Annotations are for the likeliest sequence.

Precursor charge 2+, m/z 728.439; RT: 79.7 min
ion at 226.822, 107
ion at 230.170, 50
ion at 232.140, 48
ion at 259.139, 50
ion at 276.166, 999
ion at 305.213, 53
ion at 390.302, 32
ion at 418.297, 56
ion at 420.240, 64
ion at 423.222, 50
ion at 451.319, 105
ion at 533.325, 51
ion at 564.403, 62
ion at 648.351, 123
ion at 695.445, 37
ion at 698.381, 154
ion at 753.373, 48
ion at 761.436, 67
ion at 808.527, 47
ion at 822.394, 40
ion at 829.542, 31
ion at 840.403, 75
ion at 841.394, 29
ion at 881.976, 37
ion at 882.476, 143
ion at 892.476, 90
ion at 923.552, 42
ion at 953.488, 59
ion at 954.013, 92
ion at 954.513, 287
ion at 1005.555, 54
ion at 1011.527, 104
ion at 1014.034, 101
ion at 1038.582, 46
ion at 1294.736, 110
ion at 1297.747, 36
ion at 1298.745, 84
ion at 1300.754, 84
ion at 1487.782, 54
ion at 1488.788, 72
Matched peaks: 451.319 is y1, 564.403 is y2, 695.445 is y3, 808.527 is y4, 923.552 is y5, 1038.582 is y6, 418.297 is b1, 533.325 is b2, 648.351 is b3, 761.436 is b4, 892.476 is b5, 1005.555 is b6, 390.302 is a1, 305.213 is cleaved tag
Match: [TMTpro]-IDDLMLK[TMTpro] (99%)
Modifications: a TMTpro tag on the N-terminus and a TMTpro tag on K7; Formula: C53[13C]14H116N10[15N]4O18S; Theoretical neutral mass: 1454.8664 Da; Matched intensity: 22%; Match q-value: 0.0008; Order not fixed by the main ion series: none
Another precursor seems to contribute: [TMTpro]-DFGESLLVYRPPIDTR, charge 3, m/z 728.06; its peaks: 276.166 is y2, 698.381 is y6, 753.373 is b4, 840.403 is b5, 953.488 is b6

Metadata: Protein cleavage by trypsin. Tandem mass spectra were obtained on Orbitrap Fusion Lumos.